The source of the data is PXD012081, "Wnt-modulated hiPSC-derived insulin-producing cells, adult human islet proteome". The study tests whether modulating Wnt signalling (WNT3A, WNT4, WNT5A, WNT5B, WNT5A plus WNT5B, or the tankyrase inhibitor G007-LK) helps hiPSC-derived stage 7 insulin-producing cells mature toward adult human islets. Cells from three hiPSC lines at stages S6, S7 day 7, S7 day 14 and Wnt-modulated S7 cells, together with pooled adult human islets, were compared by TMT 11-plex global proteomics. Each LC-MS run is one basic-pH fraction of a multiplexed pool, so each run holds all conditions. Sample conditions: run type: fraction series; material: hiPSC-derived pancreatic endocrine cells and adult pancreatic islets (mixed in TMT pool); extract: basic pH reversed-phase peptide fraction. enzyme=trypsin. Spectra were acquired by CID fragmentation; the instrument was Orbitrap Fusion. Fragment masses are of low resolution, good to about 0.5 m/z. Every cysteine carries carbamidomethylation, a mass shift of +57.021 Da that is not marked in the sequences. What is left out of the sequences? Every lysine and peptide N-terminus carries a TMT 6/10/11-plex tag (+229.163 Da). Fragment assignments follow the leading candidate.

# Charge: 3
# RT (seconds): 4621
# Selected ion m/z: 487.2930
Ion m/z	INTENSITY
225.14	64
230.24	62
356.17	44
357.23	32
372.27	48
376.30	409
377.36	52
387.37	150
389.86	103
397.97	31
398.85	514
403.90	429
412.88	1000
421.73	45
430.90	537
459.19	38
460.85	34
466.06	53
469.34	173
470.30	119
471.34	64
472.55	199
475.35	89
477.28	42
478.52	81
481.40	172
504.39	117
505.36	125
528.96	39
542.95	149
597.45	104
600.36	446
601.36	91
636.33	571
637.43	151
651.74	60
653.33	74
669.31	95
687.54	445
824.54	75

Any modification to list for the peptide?
No, none to report.

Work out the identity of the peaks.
{"376.30": "y1 +K", "636.33": "y3 +FL", "387.37": "y4^2 +H", "430.90": "y5^2 +S", "600.36": "b4", "687.54": "b5 +S", "824.54": "b6 +H", "412.88": "b6^2", "421.73": "y5-18^2", "669.31": "b5-18", "403.90": "b6-18^2", "477.28": "b7-18^2", "542.95": "b8^2 or y7-18^2", "481.40": "precursor-18^3", "377.36": "y1 13C", "601.36": "b4 13C", "637.43": "y3 13C"}

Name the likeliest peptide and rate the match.
GALESHFLK
Probability: 0.98